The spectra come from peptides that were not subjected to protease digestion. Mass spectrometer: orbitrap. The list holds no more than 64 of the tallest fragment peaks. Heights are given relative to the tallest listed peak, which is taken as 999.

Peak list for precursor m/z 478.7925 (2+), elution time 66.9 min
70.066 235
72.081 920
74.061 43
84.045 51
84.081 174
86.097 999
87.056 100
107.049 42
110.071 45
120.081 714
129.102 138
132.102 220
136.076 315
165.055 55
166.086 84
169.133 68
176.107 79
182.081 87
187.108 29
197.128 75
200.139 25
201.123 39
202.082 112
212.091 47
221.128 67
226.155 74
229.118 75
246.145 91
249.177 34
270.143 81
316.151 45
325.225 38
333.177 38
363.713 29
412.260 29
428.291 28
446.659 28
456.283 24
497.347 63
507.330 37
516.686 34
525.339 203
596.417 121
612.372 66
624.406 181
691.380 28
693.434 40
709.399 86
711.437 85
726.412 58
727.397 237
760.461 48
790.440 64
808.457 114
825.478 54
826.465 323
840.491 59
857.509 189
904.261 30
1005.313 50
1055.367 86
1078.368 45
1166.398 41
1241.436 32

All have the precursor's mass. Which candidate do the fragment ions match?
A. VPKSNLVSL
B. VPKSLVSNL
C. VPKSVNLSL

VPKSLVSNL, candidate B. b and y ions that find a matching peak: 7 for A, 12 for B and 7 for C.

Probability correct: 0.99
Fragment ions: 70.07 [imm. P], 72.08 [imm. V], 84.08 [imm. K-NH3], 86.10 [imm. L/I], 87.06 [imm. N], 132.10 [y1], 169.13 [a2], 187.11 [internal VS], 197.13 [b2], 201.12 [internal SL], 202.08 [internal SN], 226.16 [internal PK], 229.12 [y2-NH3], 246.15 [y2], 316.15 [y3-NH3], 325.23 [b3], 333.18 [y3], 412.26 [b4], 497.35 [a5], 507.33 [b5-H2O], 525.34 [b5], 596.42 [a6], 612.37 [internal PKSLVS], 624.41 [b6], 693.43 [b7-H2O], 711.44 [b7], 760.46 [y7], 808.46 [b8-NH3], 825.48 [b8], 840.49 [y8-NH3], 857.51 [y8]